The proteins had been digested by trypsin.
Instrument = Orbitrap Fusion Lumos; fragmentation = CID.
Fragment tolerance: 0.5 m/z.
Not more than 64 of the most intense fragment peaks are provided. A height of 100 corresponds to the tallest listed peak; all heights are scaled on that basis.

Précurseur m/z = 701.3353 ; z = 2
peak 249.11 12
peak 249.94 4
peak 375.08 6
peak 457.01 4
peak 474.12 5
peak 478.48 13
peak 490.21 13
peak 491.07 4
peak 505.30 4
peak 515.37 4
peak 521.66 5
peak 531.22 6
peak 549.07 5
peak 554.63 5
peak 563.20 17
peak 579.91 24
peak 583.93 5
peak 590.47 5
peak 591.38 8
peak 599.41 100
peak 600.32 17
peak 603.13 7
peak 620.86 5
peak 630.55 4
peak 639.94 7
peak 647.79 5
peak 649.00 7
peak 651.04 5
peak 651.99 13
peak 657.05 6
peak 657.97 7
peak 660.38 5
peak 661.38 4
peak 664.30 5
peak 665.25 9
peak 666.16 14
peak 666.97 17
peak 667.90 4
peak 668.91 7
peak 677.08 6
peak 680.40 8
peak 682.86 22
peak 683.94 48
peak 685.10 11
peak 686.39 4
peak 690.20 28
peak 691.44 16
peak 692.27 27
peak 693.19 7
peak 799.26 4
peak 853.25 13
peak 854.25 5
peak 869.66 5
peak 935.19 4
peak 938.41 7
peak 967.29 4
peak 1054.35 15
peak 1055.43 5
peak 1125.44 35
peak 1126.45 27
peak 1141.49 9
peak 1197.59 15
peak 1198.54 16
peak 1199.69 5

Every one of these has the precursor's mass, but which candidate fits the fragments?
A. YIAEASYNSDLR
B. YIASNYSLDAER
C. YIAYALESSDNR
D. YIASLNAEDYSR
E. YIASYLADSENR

Best fit: B
Ion types: b and y; matched: 5 for A, 11 for B, 4 for C, 6 for D and 6 for E.

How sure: firm, 99%
Peak labels:
249.11: a2
375.08: y3
490.21: y4
491.07: y4 iso1
531.22: b5-H2O
549.07: b5
563.20: y10++
603.13: y5
690.20: y6
692.27: precursor-H2O++
799.26: b7
853.25: y7
854.25: y7 iso1
967.29: y8
1054.35: y9
1055.43: y9 iso1
1125.44: y10
1126.45: y10 iso1